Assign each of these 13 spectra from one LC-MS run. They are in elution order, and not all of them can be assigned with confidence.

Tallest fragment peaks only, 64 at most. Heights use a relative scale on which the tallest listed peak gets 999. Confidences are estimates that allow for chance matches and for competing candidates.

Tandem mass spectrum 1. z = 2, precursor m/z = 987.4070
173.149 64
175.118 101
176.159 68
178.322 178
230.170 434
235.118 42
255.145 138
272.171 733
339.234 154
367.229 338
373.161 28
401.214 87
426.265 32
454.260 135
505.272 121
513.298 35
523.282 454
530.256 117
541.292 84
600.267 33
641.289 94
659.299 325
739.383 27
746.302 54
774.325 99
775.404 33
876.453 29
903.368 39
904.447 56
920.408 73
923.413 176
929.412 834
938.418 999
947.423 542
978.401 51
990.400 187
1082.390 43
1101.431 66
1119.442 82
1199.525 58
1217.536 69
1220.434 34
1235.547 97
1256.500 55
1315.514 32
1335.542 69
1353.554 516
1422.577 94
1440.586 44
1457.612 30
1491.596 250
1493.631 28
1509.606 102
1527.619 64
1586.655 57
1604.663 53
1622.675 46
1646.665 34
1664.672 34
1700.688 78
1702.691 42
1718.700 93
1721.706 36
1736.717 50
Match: (tmt)-HSSPHQ(deam)S(ph)EDEEEPR 0.90
Chemical formula: C74[13C]4H118N22[15N]O35P; Error: -0.4 ppm; Taxon: Mus musculus; Observed mass: 1972.799 Da; Residues whose order the peaks leave open: P4-H5
Assignments: y1 = 175.118 | intact tag = 230.170 | int PH = 235.118 | y2-NH3 = 255.145 | y2 = 272.171 | a1 = 339.234 | b1 = 367.229 | y3 = 401.214 | a2 = 426.265 | b2 = 454.260 | a3 = 513.298 | b3-H2O = 523.282 | y4 = 530.256 | b3 = 541.292 | y5-H2O = 641.289 | y5 = 659.299 | y6 = 774.325 | b5 = 775.404 | a6 = 876.453 | y7 = 903.368 | b6 = 904.447 | parent-H3PO4^2 = 938.418 | parent-H2O^2 = 978.401 | y9-H3PO4 = 1101.431 | b9-H3PO4 = 1217.536 | b9 = 1315.514 | y11-H3PO4 = 1335.542 | y12-H3PO4 = 1422.577 | y13-H3PO4 = 1509.606 | b12-H3PO4 = 1604.663

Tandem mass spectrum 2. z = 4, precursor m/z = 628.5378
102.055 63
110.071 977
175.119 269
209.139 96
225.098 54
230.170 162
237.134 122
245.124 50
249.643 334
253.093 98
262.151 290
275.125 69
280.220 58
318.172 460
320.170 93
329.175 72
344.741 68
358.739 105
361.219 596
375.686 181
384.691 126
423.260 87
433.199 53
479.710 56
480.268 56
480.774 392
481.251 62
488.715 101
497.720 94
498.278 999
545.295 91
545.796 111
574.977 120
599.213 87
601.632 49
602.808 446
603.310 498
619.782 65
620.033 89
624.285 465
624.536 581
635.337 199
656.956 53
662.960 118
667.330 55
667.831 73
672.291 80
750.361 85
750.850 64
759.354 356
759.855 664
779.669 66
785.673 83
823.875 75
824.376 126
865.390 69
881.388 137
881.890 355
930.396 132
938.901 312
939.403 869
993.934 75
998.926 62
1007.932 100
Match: (tmt)-K(tmt)EEDEDES(-h2o)DEDDHHVSR 0.65; alternatively (tmt)-K(tmt)EEDEDESD(-h2o)EDDHHVSR 0.20; alternatively another sequence or form 0.15
The site of the modification is ambiguous.
Taxon: Mus musculus; Observed mass: 2510.122 Da
Assignments for the first candidate: Imm-E = 102.055 | Imm-H = 110.071 | y1 = 175.119 | int HV-CO = 209.139 | int DH-CO = 225.098 | intact tag = 230.170 | int HV = 237.134 | y2-NH3 = 245.124 | y4^2 = 249.643 | int DH = 253.093 | y2 = 262.151 | int HH = 275.125 | y5^2 = 318.172 | b2^2 = 358.739 | y3 = 361.219 | y6^2 = 375.686 | b3^2 = 423.260 | y7^2 = 433.199 | y4-H2O = 480.268 | b4^2 = 480.774 | y4-NH3 = 481.251 | y8-H2O^2 = 488.715 | y8^2 = 497.720 | y4 = 498.278 | b5^2 = 545.295 | b5^2 isotope = 545.796 | b6^2 = 602.808 | b6^2 isotope = 603.310 | parent-NH3^4 = 624.285 | parent-NH3^4 isotope = 624.536 | y5 = 635.337 | b7^2 = 667.330 | b7^2 isotope = 667.831 | y6 = 750.361 | b9^2 = 759.354 | b16^3 = 779.669 | b10^2 = 823.875 | b10^2 isotope = 824.376 | y7 = 865.390 | b11^2 = 881.388 | b12-NH3^2 = 930.396 | b12^2 = 938.901 | b13-NH3^2 = 998.926

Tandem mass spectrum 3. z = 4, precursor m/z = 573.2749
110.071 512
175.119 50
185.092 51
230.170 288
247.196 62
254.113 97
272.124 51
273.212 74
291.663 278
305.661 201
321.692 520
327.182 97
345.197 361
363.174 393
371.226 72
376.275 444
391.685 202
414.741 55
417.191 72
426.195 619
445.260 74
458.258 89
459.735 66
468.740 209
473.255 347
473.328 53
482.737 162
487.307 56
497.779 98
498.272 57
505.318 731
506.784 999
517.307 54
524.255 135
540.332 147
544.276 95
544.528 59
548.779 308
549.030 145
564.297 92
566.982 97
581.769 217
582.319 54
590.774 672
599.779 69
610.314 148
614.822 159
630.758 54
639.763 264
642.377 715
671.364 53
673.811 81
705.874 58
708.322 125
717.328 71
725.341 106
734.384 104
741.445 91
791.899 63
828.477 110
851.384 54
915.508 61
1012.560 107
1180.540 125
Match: (tmt)-DQHN(deam)GS(ph)LTDPSSVHEK(tmt) 0.90
Chemical formula: C87[13C]8H151N24[15N]2O37P; Error: +1.1 ppm; Taxon: Mus musculus; Observed mass: 2289.070 Da; Residues whose order the peaks leave open: none
Assignments: Imm-H = 110.071 | int PS = 185.092 | intact tag = 230.170 | int PSS-H2O = 254.113 | int PSS = 272.124 | b3^2 = 305.661 | y3^2 = 321.692 | b1 = 345.197 | b4^2 = 363.174 | y4^2 = 371.226 | y1 = 376.275 | b5^2 = 391.685 | y5^2 = 414.741 | b6-H3PO4^2 = 426.195 | a2 = 445.260 | y6^2 = 458.258 | b2 = 473.255 | b7-H3PO4^2 = 482.737 | y2-H2O = 487.307 | y7-H2O^2 = 497.779 | y7-NH3^2 = 498.272 | y2 = 505.318 | y7^2 = 506.784 | parent-H3PO4^4 = 548.779 | parent-H3PO4^4 isotope = 549.030 | y8^2 = 564.297 | a3 = 582.319 | b9-H3PO4^2 = 590.774 | b3 = 610.314 | y9^2 = 614.822 | b9-H2O^2 = 630.758 | b9^2 = 639.763 | y3 = 642.377 | y10^2 = 671.364 | y11-H3PO4^2 = 705.874 | b4 = 725.341 | y12-H3PO4^2 = 734.384 | y4 = 741.445 | y13-H3PO4^2 = 791.899 | y5 = 828.477 | b6-H3PO4 = 851.384 | y6 = 915.508 | y7 = 1012.560 | b9-H3PO4 = 1180.540

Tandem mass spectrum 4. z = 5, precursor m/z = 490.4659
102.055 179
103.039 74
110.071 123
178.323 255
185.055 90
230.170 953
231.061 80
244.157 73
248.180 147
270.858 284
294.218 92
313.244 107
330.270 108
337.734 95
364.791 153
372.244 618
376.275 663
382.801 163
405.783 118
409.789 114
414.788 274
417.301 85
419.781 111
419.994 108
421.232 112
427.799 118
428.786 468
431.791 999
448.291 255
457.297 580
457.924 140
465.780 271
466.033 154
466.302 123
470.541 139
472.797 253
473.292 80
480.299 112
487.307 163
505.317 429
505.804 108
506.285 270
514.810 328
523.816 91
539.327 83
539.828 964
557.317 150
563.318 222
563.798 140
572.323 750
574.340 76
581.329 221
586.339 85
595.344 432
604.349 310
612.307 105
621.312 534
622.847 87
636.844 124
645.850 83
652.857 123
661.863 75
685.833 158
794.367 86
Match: (tmt)-K(tmt)SS(ph)LGN(deam)DETDK(tmt)EK(tmt) 0.90
Chemical formula: C90[13C]16H179N20[15N]4O38P; Error: -1.5 ppm; Taxon: Mus musculus; Observed mass: 2447.293 Da; Residues whose order the peaks leave open: L4-G5, T9-D10
Assignments: Imm-E = 102.055 | intact tag = 230.170 | int N(deam)D = 231.061 | y2-H2O^2 = 244.157 | b1^2 = 294.218 | b2^2 = 337.734 | b3-H3PO4^2 = 372.244 | y1 = 376.275 | b3^2 = 421.232 | b4-H3PO4^2 = 428.786 | y3^2 = 431.791 | b5-H3PO4^2 = 457.297 | int DK(tmt) = 473.292 | y4-H2O^2 = 480.299 | y2-H2O = 487.307 | y2 = 505.317 | b5^2 = 506.285 | b6-H3PO4^2 = 514.810 | y5^2 = 539.828 | b6^2 = 563.798 | b7-H3PO4^2 = 572.323 | int TDK(tmt) = 574.340 | y6-H2O^2 = 595.344 | y6^2 = 604.349 | b7-H2O^2 = 612.307 | b7^2 = 621.312 | b8-H3PO4^2 = 636.844 | y7-H2O^2 = 652.857 | y7^2 = 661.863 | b8^2 = 685.833

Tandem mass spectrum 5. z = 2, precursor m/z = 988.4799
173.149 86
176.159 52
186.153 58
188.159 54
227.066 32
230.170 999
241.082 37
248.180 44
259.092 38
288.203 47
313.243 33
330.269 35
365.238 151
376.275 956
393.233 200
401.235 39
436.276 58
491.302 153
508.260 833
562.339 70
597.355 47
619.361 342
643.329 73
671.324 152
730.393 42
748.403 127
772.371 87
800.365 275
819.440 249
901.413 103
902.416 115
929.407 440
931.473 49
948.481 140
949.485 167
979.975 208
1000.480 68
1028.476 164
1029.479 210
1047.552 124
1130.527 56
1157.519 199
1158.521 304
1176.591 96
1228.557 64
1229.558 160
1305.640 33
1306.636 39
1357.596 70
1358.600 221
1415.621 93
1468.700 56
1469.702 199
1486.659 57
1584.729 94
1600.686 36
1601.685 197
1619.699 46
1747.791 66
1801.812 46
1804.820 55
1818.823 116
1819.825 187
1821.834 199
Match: (tmt)-YDYEEVEAEGAN(deam)K(tmt) 0.99
Chemical formula: C81[13C]8H132N16[15N]2O32; Error: -0.6 ppm; Taxon: Mus musculus; Observed mass: 1974.945 Da; Residues whose order the peaks leave open: none
Assignments: intact tag = 230.170 | int EE-H2O = 241.082 | int EE = 259.092 | a1 = 365.238 | y1 = 376.275 | b1 = 393.233 | y2 = 491.302 | b2 = 508.260 | y3 = 562.339 | y4 = 619.361 | a3 = 643.329 | b3 = 671.324 | y5-H2O = 730.393 | y5 = 748.403 | a4 = 772.371 | b4 = 800.365 | y6 = 819.440 | a5 = 901.413 | a5 isotope = 902.416 | b5 = 929.407 | y7 = 948.481 | y7 isotope = 949.485 | parent-NH3^2 = 979.975 | a6 = 1000.480 | b6 = 1028.476 | b6 isotope = 1029.479 | y8 = 1047.552 | b7 = 1157.519 | y9 = 1176.591 | b8 = 1228.557 | y10 = 1305.640 | y10 isotope = 1306.636 | b9 = 1357.596 | y11 = 1468.700 | b12 = 1600.686

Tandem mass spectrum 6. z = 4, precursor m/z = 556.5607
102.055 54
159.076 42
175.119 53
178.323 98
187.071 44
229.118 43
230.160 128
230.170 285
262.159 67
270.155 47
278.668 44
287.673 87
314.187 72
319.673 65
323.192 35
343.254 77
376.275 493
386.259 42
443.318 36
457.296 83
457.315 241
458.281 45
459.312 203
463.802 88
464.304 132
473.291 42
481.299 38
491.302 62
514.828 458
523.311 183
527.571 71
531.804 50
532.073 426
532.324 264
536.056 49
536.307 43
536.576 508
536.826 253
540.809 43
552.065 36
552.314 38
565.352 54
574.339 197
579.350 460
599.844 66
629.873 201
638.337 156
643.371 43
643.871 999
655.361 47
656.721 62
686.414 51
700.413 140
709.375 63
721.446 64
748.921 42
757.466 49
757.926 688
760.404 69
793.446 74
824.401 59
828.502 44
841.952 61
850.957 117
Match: (tmt)-LNVK(tmt)N(deam)EELDAMMK(tmt) 0.95
Chemical formula: C88[13C]12H170N19[15N]3O29S2; Error: -5.5 ppm; Observed mass: 2222.214 Da; Residues whose order the peaks leave open: V3-K4
Assignments: Imm-E = 102.055 | int DA-CO = 159.076 | int DA = 187.071 | int LD = 229.118 | intact tag = 230.170 | b1 = 343.254 | y1 = 376.275 | b2 = 457.296 | b4^2 = 457.315 | int K(tmt)N(deam) = 473.291 | b5^2 = 514.828 | parent-H2O^4 = 552.065 | parent-H2O^4 isotope = 552.314 | b6^2 = 579.350 | b7^2 = 643.871 | b8^2 = 700.413 | b9-H2O^2 = 748.921 | b9^2 = 757.926 | b10^2 = 793.446

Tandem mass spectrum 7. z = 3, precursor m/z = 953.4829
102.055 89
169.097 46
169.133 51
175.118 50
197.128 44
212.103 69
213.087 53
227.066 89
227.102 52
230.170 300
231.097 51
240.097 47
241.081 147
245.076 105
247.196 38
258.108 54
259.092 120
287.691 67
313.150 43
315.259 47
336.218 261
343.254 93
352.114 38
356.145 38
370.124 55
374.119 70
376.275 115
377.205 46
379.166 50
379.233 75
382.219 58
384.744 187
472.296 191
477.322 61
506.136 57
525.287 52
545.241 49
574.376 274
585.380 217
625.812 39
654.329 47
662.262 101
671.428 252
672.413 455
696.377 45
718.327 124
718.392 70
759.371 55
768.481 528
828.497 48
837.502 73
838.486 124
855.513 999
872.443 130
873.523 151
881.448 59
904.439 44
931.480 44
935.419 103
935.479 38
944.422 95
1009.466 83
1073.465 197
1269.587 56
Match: (tmt)-M(ox)PDEPEEPVVTVSS(ph)PAVPPPTK(tmt) selected as M+1 0.60; alternatively (tmt)-M(ox)PDEPEEPVVTVS(ph)SPAVPPPTK(tmt) selected as M+1 0.20; alternatively (tmt)-M(ox)PDEPEEPVVT(ph)VSSPAVPPPTK(tmt) selected as M+1 0.10
The site of the modification is ambiguous.
Taxon: Mus musculus; Observed mass: 2857.427 Da (M+1 peak)
Assignments for the first candidate: Imm-E = 102.055 | intact tag = 230.170 | y3^2 = 287.691 | y4^2 = 336.218 | int EPE = 356.145 | y1 = 376.275 | b1 = 377.205 | y5^2 = 384.744 | y2 = 477.322 | b3-CH4SO = 525.287 | y3 = 574.376 | b4-CH4SO = 654.329 | y4 = 671.428 | b4 = 718.327 | y5 = 768.481 | b6 = 944.422 | b7-CH4SO = 1009.466 | b7 = 1073.465 | b9 = 1269.587

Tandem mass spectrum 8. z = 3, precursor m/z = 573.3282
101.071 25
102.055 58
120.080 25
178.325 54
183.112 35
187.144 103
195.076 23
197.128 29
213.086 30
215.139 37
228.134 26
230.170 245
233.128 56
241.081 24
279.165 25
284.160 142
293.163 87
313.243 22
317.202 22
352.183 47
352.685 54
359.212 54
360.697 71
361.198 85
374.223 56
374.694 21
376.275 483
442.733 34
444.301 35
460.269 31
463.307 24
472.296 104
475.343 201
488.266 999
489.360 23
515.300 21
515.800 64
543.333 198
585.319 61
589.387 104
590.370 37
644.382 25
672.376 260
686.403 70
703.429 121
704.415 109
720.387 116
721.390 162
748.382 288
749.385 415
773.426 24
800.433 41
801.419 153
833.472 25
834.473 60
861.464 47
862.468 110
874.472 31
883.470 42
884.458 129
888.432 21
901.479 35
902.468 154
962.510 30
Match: (tmt)-ELAEQ(deam)TLNNVK(tmt) 0.75; alternatively (tmt)-ELAEQTLNNVK(tmt) selected as M+1 0.15
Either deamidation, or the instrument picked a heavier isotope.
Taxon: Mus musculus; Observed mass: 1716.963 Da
Assignments for the first candidate: Imm-E = 102.055 | intact tag = 230.170 | b1 = 359.212 | y1 = 376.275 | a2 = 444.301 | b2 = 472.296 | y2 = 475.343 | b3 = 543.333 | y3 = 589.387 | a4 = 644.382 | b4 = 672.376 | y4-NH3 = 686.403 | y4 = 703.429 | a5 = 773.426 | b5 = 801.419 | a6 = 874.472 | b6-H2O = 884.458 | b6 = 902.468

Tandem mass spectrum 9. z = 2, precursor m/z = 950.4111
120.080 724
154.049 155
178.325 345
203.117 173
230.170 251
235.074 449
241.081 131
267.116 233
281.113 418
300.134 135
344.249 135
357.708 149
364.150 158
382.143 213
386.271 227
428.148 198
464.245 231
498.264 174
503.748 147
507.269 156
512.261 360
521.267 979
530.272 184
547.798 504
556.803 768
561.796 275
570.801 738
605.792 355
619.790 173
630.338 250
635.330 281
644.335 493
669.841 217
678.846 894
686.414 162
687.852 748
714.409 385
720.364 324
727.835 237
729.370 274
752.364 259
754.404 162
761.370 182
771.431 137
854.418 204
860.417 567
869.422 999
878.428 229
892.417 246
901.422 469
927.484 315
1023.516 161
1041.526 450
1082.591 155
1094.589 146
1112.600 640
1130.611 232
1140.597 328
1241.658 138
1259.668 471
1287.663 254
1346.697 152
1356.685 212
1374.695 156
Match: (tmt)-RAGAEGSS(ph)NVFSM(ox)FD 0.65; alternatively (tmt)-RAGAEGS(ph)SNVFSM(ox)FD 0.20; alternatively another sequence or form 0.15
The site of the modification is ambiguous.
Taxon: Mus musculus; Observed mass: 1898.808 Da
Assignments for the first candidate: Imm-F = 120.080 | intact tag = 230.170 | y2 = 281.113 | y3-CH4SO = 364.150 | int FSM(ox) = 382.143 | b1 = 386.271 | y3 = 428.148 | b8-H3PO4^2 = 464.245 | b9-H3PO4^2 = 521.267 | b10-H3PO4^2 = 570.801 | b10^2 = 619.790 | b11-H3PO4^2 = 644.335 | a5 = 686.414 | b12-H3PO4^2 = 687.852 | b5 = 714.409 | b12-H2O^2 = 727.835 | b6-NH3 = 754.404 | b13-H3PO4^2 = 761.370 | b6 = 771.431 | parent-H3PO4^2 = 901.422 | b8-H3PO4 = 927.484 | b9-H3PO4 = 1041.526 | b10-H3PO4 = 1140.597 | b11-H3PO4 = 1287.663 | b12-H3PO4 = 1374.695

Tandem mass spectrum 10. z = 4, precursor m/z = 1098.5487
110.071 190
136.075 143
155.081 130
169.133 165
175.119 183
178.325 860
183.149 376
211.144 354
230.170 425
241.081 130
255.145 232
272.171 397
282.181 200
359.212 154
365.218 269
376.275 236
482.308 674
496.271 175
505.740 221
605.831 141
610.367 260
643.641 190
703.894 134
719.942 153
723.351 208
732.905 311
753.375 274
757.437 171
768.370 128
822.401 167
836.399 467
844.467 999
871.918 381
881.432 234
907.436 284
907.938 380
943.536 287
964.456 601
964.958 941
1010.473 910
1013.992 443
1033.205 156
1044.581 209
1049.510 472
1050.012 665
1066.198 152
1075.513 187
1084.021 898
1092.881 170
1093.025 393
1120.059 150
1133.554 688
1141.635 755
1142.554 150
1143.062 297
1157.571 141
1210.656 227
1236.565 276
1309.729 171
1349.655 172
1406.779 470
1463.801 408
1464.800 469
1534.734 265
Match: (tmt)-EHQEQEPELGGAHAANVASVPIATYGPVS(ph)PTVSFQPLPR selected as M+1 0.99
Chemical formula: C189[13C]4H299N51[15N]O63P; Taxon: Mus musculus; Observed mass: 4390.166 Da (M+1 peak); Residues whose order the peaks leave open: Q3-E4, P7-E8, G10-A12, P21-S29, P36-L37
Assignments: Imm-H = 110.071 | Imm-Y = 136.075 | int GP = 155.081 | y1 = 175.119 | int PI-CO = 183.149 | int PI = 211.144 | intact tag = 230.170 | y2-NH3 = 255.145 | y2 = 272.171 | int PIA = 282.181 | b1 = 359.212 | y4 = 482.308 | b2 = 496.271 | b6^2 = 505.740 | y11-H3PO4^2 = 605.831 | y5 = 610.367 | y13-H3PO4^2 = 703.894 | b11-H2O^2 = 723.351 | b4 = 753.375 | y6 = 757.437 | b13^2 = 836.399 | y7 = 844.467 | b14^2 = 871.918 | b5 = 881.432 | b15^2 = 907.436 | b15^2 isotope = 907.938 | y8 = 943.536 | b16^2 = 964.456 | b16^2 isotope = 964.958 | b6 = 1010.473 | b17^2 = 1013.992 | y9 = 1044.581 | b18^2 = 1049.510 | b18^2 isotope = 1050.012 | b19-H2O^2 = 1084.021 | b19^2 = 1093.025 | b20-H2O^2 = 1133.554 | y10 = 1141.635 | b20^2 = 1142.554 | b20^2 isotope = 1143.062 | y11-H3PO4 = 1210.656 | b8 = 1236.565 | y12-H3PO4 = 1309.729 | b9 = 1349.655 | y13-H3PO4 = 1406.779 | y14-H3PO4 = 1463.801 | y14-H3PO4 isotope = 1464.800 | b12 = 1534.734

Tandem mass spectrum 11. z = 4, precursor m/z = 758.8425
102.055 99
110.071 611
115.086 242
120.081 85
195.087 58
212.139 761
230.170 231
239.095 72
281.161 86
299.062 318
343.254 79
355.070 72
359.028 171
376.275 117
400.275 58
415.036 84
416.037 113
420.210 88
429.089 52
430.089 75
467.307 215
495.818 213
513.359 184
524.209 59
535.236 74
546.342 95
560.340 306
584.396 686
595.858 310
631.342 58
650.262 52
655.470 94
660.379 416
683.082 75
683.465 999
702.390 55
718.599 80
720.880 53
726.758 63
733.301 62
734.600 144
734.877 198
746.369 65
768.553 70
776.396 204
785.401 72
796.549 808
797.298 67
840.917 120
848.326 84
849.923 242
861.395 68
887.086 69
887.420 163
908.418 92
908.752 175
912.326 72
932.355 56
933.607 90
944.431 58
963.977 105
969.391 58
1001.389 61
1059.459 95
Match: (tmt)-LGLAVIHGEAQC(mmts)TELDM(ox)DDGRHS(ph)PP 0.85; alternatively (tmt)-LGLAVIHGEAQC(mmts)T(ph)ELDM(ox)DDGRHSPP 0.05
The site of the modification is ambiguous.
Chemical formula: C120[13C]4H200N34[15N]O45PS3; Error: -1.1 ppm; Taxon: Mus musculus; Observed mass: 3031.341 Da; Residues whose order the peaks leave open: Q11-P25
Assignments for the first candidate: Imm-E = 102.055 | Imm-H = 110.071 | int HG = 195.087 | intact tag = 230.170 | b1 = 343.254 | b2 = 400.275 | b7^2 = 467.307 | b8^2 = 495.818 | b3 = 513.359 | b9^2 = 560.340 | b4 = 584.396 | b10^2 = 595.858 | a5 = 655.470 | b5 = 683.465 | a6 = 768.553 | b13-NH3^2 = 776.396 | b6 = 796.549 | b14-NH3^2 = 840.917 | b7 = 933.607 | y18-H3PO4^2 = 1001.389

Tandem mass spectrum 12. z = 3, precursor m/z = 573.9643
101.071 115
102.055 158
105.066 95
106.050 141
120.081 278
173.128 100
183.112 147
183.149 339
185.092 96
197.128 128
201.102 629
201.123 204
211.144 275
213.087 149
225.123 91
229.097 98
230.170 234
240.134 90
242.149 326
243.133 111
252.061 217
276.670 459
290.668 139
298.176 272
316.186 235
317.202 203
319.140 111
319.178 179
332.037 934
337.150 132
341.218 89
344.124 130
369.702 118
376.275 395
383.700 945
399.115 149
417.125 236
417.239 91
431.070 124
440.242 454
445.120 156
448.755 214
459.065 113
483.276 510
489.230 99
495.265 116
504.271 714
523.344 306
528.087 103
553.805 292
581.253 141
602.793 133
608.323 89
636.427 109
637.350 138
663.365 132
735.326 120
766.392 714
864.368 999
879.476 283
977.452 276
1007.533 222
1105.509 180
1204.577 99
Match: (tmt)-SPS(ph)PGELQVLSPLS 0.99
Chemical formula: C70[13C]4H124N16[15N]O27P; Error: +0.9 ppm; Taxon: Mus musculus; Observed mass: 1718.871 Da; Residues whose order the peaks leave open: P2-S3, P4-G5, L10-S11, P12-L13
Assignments: Imm-Q = 101.071 | Imm-E = 102.055 | y1 = 106.050 | y2-H2O = 201.123 | intact tag = 230.170 | y3-H2O = 298.176 | y3 = 316.186 | b1 = 317.202 | int LQV = 341.218 | b3-H3PO4 = 483.276 | b3 = 581.253 | b5-H3PO4 = 637.350 | b5 = 735.326 | b6-H3PO4 = 766.392 | b6 = 864.368 | b7-H3PO4 = 879.476 | b7 = 977.452 | b8-H3PO4 = 1007.533 | b8 = 1105.509 | b9 = 1204.577

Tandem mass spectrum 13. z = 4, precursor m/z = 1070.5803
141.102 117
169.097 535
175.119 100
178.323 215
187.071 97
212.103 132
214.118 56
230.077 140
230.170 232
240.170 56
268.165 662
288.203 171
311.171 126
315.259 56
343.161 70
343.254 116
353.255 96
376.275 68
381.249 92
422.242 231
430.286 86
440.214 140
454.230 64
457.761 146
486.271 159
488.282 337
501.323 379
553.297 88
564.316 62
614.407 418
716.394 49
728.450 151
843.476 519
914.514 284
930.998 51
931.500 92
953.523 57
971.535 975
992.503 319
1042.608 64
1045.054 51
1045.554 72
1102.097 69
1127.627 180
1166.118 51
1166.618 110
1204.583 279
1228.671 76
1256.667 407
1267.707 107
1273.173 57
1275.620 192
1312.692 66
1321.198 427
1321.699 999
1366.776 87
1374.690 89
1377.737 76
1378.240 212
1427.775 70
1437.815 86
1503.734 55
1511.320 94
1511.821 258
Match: (tmt)-ISAINDAGVGEPAVIPNVEIVEK(tmt)EVAPDFELDAELR selected as M+2 0.90; alternatively (tmt)-ISAINDAGVGEPAVIPN(deam)VEIVEK(tmt)EVAPDFELDAELR selected as M+1 0.10
Either deamidation, or the instrument picked a heavier isotope.
Chemical formula: C185[13C]8H312N44[15N]2O62; Taxon: Mus musculus; Observed mass: 4278.292 Da (M+2 peak); Residues whose order the peaks leave open: V9-G10, P12-V14, P16-V18, E19-I20, V21-E22, P27-D28, F29-E30, L31-D32, A33-E34
Assignments for the first candidate: int PA-CO = 141.102 | int PA = 169.097 | y1 = 175.119 | int DA = 187.071 | int PN = 212.103 | int NV = 214.118 | int ND = 230.077 | intact tag = 230.170 | int PAV = 268.165 | y2 = 288.203 | int PNV = 311.171 | a1 = 315.259 | int IND = 343.161 | b1 = 343.254 | int PAVI = 381.249 | b2 = 430.286 | int PNVE = 440.214 | y4 = 488.282 | b3 = 501.323 | int PNVEI = 553.297 | b4 = 614.407 | y6 = 716.394 | b5 = 728.450 | b6 = 843.476 | b7 = 914.514 | y14^2 = 930.998 | y14^2 isotope = 931.500 | b8-H2O = 953.523 | b8 = 971.535 | y8 = 992.503 | y16^2 = 1045.054 | y16^2 isotope = 1045.554 | b10 = 1127.627 | y18^2 = 1166.118 | y18^2 isotope = 1166.618 | y10 = 1204.583 | a11 = 1228.671 | b11 = 1256.667 | y11 = 1275.620 | y21-NH3^2 = 1312.692 | y21^2 = 1321.198 | y21^2 isotope = 1321.699 | y12 = 1374.690 | y22^2 = 1377.737 | y22^2 isotope = 1378.240 | y13 = 1503.734 | y25^2 = 1511.320 | y25^2 isotope = 1511.821

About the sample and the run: Species: Mus musculus. Recorded for this sample: strain: C57BL/6J; material: quadriceps muscle; extract: TiO2 phosphopeptide enrichment (acetyl-lysine flow-through); sex: female; mixed groups: young, aged, aged + Corylin, pooled reference. The sample was digested using trypsin. Acquired on Orbitrap Fusion Lumos.